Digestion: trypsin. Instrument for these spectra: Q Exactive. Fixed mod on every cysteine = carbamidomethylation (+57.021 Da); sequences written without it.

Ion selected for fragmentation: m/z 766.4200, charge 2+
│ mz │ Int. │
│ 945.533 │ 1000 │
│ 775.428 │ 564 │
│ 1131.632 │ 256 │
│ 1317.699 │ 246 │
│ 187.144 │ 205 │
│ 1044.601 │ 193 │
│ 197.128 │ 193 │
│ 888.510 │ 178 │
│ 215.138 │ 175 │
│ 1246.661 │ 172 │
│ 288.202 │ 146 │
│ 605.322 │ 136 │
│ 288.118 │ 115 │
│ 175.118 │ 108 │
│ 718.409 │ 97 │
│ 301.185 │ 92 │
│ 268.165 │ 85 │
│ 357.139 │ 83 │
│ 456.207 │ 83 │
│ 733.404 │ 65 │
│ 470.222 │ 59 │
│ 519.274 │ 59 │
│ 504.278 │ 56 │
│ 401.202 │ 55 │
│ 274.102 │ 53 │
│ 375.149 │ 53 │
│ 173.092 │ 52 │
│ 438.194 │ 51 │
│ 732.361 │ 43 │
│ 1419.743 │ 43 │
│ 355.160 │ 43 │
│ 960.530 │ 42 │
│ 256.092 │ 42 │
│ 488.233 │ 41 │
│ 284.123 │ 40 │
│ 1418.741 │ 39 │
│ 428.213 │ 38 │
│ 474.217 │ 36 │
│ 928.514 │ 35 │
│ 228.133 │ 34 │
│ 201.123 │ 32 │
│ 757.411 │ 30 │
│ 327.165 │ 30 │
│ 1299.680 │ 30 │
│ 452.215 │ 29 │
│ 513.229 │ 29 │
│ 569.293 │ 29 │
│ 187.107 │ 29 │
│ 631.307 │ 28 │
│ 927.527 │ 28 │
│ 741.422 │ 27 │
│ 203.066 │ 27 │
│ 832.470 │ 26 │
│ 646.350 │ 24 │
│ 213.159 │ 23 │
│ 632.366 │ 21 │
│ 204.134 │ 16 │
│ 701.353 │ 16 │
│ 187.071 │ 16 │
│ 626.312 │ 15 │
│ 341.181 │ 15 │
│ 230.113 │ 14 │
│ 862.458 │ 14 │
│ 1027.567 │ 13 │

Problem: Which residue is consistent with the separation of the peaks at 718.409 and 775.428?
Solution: A difference of 57.019 is observed; it matches glycine (G), residue mass 57.021.

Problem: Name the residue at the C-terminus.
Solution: R, arginine.

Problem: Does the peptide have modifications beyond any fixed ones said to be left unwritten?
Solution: No modifications to list.

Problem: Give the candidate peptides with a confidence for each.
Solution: ITADSVGLGLTSELR [secure]

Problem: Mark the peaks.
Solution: 173.092: internal-TA, 175.118: y1, 187.071: internal-AD, 187.107: internal-SV, 187.144: a2, 197.128: b2-H2O, 203.066: internal-DS, 215.138: b2, 228.133: internal-GLG, 256.092: internal-ADS-H2O, 268.165: b3-H2O, 274.102: internal-ADS, 288.118: internal-TAD, 288.202: y2, 375.149: internal-TADS, 401.202: b4, 470.222: b5-H2O, 488.233: b5, 504.278: y4, 569.293: b6-H2O, 605.322: y5, 626.312: b7-H2O, 718.409: y6, 757.411: b8, 775.428: y7, 888.510: y8, 928.514: y9-NH3, 945.533: y9, 1027.567: y10-NH3, 1044.601: y10, 1131.632: y11, 1246.661: y12, 1299.680: y13-H2O, 1317.699: y13, 1418.741: y14, 1419.743: y14 M+1